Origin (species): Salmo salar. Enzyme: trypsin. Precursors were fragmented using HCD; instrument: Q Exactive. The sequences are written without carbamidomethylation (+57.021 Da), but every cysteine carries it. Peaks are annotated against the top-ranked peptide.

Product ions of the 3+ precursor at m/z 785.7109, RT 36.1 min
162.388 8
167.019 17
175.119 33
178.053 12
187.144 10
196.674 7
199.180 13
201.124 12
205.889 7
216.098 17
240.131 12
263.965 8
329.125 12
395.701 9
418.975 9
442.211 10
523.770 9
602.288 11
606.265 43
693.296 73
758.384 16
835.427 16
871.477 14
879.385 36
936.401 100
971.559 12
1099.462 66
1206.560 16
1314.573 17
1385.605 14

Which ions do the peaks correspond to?
mz,ion
175.119,y_1 +R
606.265,y_5
693.296,y_6 +S
879.385,y_7 +W
936.401,y_8 +G
1099.462,y_9 +Y
1314.573,y_11 +SQ
1385.605,y_12 +A
758.384,b_7
871.477,b_8 +L
187.144,a_2
216.098,internal-SQ
329.125,internal-PCA
442.211,internal-PCAL

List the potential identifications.
LTKSPCALVASQYGWSGNMER
Confidence in the match: very strong
Other possibilities: nothing close

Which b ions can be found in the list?
b7 and b8.

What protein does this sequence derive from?
Endoplasmin (LOC106561706, A0A1S3KS25), residues 641 to 661.

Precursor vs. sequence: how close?
The computed m/z is 785.7122; the error is therefore -1.6 ppm.

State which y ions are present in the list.
y1, y5, y6, y7, y8, y9, y11 and y12.